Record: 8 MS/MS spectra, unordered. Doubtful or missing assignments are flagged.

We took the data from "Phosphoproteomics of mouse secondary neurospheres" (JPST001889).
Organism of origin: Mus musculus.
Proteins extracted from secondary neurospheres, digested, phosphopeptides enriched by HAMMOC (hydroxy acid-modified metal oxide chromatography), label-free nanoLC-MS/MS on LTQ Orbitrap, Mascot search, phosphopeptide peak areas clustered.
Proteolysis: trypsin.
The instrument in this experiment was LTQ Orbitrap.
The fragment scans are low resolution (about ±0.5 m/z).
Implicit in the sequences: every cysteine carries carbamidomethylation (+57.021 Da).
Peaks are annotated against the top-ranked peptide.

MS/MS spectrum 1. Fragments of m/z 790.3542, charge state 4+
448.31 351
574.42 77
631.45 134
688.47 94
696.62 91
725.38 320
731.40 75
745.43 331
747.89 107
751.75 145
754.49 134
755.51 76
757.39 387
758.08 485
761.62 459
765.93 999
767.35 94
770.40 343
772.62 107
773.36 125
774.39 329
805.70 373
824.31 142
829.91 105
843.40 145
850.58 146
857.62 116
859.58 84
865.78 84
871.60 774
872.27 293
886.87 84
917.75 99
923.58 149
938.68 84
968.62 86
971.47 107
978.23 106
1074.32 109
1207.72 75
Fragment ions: y8 (574.42) | y9 +G (631.45) | y10 +G (688.47) | y11 +G (745.43) | y13 +GG (859.58) | y27^2+ (1074.32) | y29^3+ +GI (773.36) | y30^2+ +P (1207.72) | y30^3+ (805.70) | y32^3+ +PT (871.60) | b27^3+ (843.40) | b4-H3PO4 (448.31) | b7-NH3 or b26^3+ (824.31) | precursor-H3PO4^4+ (765.93)
Rank 1: RAHT(ph)PTPGIYM(ox)GRPTHSGGGGGGGGGGGGGGGGGGR as its M+1 isotope [50%] / RAHTPT(ph)PGIYM(ox)GRPTHSGGGGGGGGGGGGGGGGGGR as its M+1 isotope [25%] / RAHTPTPGIYM(ox)GRPTHS(ph)GGGGGGGGGGGGGGGGGGR as its M+1 isotope [10%] / other [15%]
Positional isomers that this scan does not fully resolve.

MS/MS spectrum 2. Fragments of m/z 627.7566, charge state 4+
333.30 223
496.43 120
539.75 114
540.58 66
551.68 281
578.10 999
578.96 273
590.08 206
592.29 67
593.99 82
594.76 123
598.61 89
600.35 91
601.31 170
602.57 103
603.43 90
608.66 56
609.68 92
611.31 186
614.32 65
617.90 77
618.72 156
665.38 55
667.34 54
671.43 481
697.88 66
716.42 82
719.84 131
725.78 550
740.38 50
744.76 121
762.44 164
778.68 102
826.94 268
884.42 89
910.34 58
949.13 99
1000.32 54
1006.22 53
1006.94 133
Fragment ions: y3 +GTR (333.30) | y4 +Y (496.43) | y5 +D (611.31) | y6 +E (740.38) | b11^2+ (697.88) | b12^2+ +E (762.44) | b13^2+ +E (826.94) | b14^2+ +D (884.42) | b15^2+ +E (949.13) | b16^3+ +D (671.43) | b17^3+ +Y (725.78) | b5-H3PO4 (600.35)
Rank 1: VKRFS(ph)HDGEEEEEDEDYGTR as its M+1 isotope [90%]

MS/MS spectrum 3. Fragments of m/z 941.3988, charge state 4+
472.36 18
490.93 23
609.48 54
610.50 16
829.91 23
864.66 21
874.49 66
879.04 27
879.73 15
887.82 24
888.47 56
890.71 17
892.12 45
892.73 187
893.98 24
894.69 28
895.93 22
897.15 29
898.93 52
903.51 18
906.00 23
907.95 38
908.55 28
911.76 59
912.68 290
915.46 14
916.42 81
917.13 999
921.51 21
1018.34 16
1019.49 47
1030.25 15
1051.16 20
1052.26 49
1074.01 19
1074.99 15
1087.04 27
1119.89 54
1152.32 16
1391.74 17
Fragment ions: y5 (609.48) | y8^2+ +KQD (490.93) | b10-H3PO4 (1019.49) | precursor-H3PO4^4+ (917.13) | y5 isotope (610.50)
Rank 1: IGHHS(ph)TSDDSS(ph)AYRSVDEVNYWDKQDHPISR as its M+1 isotope [10%] / IGHHS(ph)TSDDSSAYRS(ph)VDEVNYWDKQDHPISR as its M+1 isotope [10%] / IGHHS(ph)TSDDS(ph)SAYRSVDEVNYWDKQDHPISR as its M+1 isotope [10%] / IGHHSTS(ph)DDSS(ph)AYRSVDEVNYWDKQDHPISR as its M+1 isotope [5%] / other [65%]
Positional isomers that this scan does not fully resolve.

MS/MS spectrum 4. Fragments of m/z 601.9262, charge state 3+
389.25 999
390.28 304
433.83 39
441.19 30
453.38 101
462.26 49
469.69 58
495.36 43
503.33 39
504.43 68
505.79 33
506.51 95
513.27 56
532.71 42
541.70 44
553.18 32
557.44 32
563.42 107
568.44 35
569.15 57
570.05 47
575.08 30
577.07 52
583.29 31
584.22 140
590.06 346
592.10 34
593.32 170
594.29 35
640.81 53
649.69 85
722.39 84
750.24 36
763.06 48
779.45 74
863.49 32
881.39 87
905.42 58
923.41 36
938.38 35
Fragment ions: y4 (506.51) | y5 +S (593.32) | y6 +E (722.39) | y7 +G (779.45) | y8^2+ +S (433.83) | y9 +G (923.41) | y9^2+ (462.26) | b8 (881.39) | b8^2+ (441.19) | b9 +G (938.38) | b9^2+ (469.69) | b10^2+ +S (513.27) | y9-H2O (905.42) | y9-H2O^2+ (453.38) | b6-H3PO4 (583.29) | b7-H2O (750.24) | b12-H3PO4^2+ (557.44) | b13^2+ or b14-H3PO4^2+ (649.69)
Rank 1: THSTS(ph)SSIGSGESPFSR [40%] / THS(ph)TSSSIGSGESPFSR [20%] / THSTSS(ph)SIGSGESPFSR [15%] / THSTSSS(ph)IGSGESPFSR [10%] / other [15%]
Positional isomers that this scan does not fully resolve.

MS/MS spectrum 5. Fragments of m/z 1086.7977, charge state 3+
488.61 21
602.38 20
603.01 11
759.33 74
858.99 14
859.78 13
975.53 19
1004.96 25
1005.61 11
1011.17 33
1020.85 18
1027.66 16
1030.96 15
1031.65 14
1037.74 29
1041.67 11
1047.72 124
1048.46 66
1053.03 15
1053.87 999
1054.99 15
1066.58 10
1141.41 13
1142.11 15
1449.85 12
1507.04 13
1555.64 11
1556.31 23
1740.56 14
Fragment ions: y14 (1740.56) | b8 (975.53) | b8^2+ (488.61) | b13^2+ (759.33) | b26^3+ (1037.74) | b26-H3PO4^3+ (1004.96) | precursor-H3PO4^3+ (1053.87)
Rank 1: RREFITGDVEPTDAESAWHS(ph)ENEEEDK as its M+2 isotope [50%] / RREFITGDVEPTDAES(ph)AWHSENEEEDK as its M+2 isotope [5%] / other [45%]
Positional isomers that this scan does not fully resolve.

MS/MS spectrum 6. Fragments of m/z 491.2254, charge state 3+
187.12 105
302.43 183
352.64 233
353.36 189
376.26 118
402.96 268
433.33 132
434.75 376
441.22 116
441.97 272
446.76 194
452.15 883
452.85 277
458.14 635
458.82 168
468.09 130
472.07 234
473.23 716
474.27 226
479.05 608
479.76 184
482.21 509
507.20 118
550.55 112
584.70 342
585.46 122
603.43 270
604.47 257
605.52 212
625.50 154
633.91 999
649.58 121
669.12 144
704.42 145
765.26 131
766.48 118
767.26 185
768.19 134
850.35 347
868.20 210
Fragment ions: y3 +NSR (376.26) | y5 +LN (603.43) | y5^2+ (302.43) | y6 +T (704.42) | y6^2+ (352.64) | b2 +SV (187.12) | b4 +S(ph)N (468.09) | b7 +EGL (767.26) | b8 +T (868.20) | b8^2+ (434.75) | y4-NH3 (473.23) | y11-H2O^2+ (633.91) | b9-H2O^2+ (482.21) | precursor-H3PO4^3+ (458.14) | y4-NH3 isotope (474.27)
Rank 1: SVS(ph)NEGLTLNNSR as its M+1 isotope [55%] / S(ph)VSNEGLTLNNSR as its M+1 isotope [10%] / other [35%]
Positional isomers that this scan does not fully resolve.

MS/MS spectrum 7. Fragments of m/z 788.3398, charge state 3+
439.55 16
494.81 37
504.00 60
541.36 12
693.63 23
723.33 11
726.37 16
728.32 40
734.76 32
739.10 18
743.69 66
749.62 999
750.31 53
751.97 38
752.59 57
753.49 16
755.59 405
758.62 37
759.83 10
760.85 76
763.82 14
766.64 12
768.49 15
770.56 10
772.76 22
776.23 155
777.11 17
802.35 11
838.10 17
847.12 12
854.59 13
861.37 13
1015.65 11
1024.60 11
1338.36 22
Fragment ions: y6 (749.62) | y8^2+ +EK (504.00) | b13^2+ (743.69) | b12-H2O (1338.36) | b14-H3PO4^2+ (758.62) | precursor-H3PO4^3+ (755.59)
Rank 1: EGKEDEAS(ph)TDVDEKPKETM(ox)K as its M+1 isotope [50%] / EGKEDEAST(ph)DVDEKPKETM(ox)K as its M+1 isotope [25%] / EGKEDEASTDVDEKPKET(ph)M(ox)K as its M+1 isotope [10%] / other [15%]
Positional isomers that this scan does not fully resolve.

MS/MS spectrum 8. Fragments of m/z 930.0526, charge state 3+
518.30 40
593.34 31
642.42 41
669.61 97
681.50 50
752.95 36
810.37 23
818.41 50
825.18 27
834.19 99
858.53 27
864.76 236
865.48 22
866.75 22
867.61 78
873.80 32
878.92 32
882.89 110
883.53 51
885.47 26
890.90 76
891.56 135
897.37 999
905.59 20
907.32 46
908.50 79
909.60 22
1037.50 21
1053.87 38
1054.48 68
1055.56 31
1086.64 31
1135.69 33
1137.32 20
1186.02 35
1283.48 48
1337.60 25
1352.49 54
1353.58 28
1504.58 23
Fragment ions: y5 (518.30) | y6 +Y (681.50) | y9 +EPF (1054.48) | y12 +PGE (1337.60) | y12^2+ (669.61) | y13 +S(ph) (1504.58) | y13^2+ (752.95) | b10 (1283.48) | b10^2+ (642.42) | b18^2+ (1135.69) | b19^2+ +T (1186.02) | y21-H2O^3+ (834.19) | b10-H3PO4^2+ (593.34) | b11-H3PO4 (1352.49) | b14-H3PO4^2+ (818.41) | b15-H3PO4^2+ (882.89) | b18-H3PO4^2+ (1086.64) | b19-H3PO4^2+ (1137.32) | y16-H3PO4^2+ or b7-NH3 (891.56) | precursor-H3PO4^3+ (897.37) | y9 isotope (1055.56) | b11-H3PO4 isotope (1353.58)
Rank 1: RLKS(ph)VEDEMDS(ph)PGEEPFYTGQGR as its M+1 isotope [90%]